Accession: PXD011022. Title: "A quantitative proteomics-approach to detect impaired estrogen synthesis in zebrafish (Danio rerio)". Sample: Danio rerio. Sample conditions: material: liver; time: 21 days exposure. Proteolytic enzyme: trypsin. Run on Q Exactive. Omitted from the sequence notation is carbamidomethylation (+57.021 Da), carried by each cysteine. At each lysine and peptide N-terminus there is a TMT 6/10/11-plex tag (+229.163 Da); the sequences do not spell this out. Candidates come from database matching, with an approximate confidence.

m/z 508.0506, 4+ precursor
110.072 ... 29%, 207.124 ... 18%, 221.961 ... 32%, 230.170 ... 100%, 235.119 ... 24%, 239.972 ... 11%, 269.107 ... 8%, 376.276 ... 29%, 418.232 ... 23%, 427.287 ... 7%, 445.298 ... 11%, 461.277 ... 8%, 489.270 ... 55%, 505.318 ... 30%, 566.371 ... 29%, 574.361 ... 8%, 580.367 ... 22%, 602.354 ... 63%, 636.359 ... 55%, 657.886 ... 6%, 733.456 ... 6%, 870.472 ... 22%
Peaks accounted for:
ion	m/z
y1 +K	376.276
y2 +E	505.318
y3 +M	636.359
y5 +PH	870.472
y7^2 +SK	657.886
b2 +MG	418.232
b3 +A	489.270
b4 +L	602.354
b7^2 +ISK	580.367
a3	461.277
a4	574.361
internal PH-CO	207.124
internal PH	235.119
internal HM	269.107
internal SK-H2O	427.287
internal SK	445.298
immonium H	110.072
whole tag	230.170
Shortlist: {"MGALISKPHMEK": "99%"}
Calculated monoisotopic mass: 2028.1833 Da | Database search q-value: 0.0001